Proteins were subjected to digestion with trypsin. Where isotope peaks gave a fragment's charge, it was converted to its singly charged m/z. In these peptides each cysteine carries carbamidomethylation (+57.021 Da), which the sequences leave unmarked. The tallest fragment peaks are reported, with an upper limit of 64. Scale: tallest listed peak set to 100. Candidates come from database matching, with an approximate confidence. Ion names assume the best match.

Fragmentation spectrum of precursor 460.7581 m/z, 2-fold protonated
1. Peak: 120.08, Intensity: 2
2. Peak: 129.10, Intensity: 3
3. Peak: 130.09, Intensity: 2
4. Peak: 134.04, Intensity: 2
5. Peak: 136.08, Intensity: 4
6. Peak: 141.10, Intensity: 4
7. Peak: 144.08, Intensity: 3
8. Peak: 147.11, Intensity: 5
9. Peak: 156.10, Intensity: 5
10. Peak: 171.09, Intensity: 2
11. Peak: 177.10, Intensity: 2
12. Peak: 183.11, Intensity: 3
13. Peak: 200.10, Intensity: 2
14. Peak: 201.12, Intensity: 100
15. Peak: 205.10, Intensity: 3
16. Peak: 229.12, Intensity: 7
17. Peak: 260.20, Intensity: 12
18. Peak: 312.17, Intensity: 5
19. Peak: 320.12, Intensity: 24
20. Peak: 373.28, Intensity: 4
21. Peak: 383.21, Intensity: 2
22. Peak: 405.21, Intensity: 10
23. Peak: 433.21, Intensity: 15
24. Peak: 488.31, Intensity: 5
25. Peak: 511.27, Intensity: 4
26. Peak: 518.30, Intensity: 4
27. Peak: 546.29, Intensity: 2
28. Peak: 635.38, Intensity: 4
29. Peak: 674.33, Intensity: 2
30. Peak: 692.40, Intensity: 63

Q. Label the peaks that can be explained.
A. 147.11 (y1 +K), 260.20 (y2 +L), 373.28 (y3 +I), 488.31 (y4 +D), 635.38 (y5 +F), 692.40 (y6 +G), 229.12 (b2 +DI), 433.21 (b4 +GF), 129.10 (y1-H2O), 130.09 (y1-NH3), 201.12 (a2), 405.21 (a4), 177.10 (internal GF-CO), 205.10 (internal GF), 320.12 (internal GFD), 120.08 (F immonium)

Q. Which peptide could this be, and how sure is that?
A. DIGFDILK [near certain, 99%]

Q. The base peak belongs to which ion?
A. The identity of the m/z 201.12 peak is a2: the first 2 residues (DI), charge 1+, minus CO.

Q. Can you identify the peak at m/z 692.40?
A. The m/z 692.40 peak is y6, meaning the last 6 residues (GFDILK), charge 1+.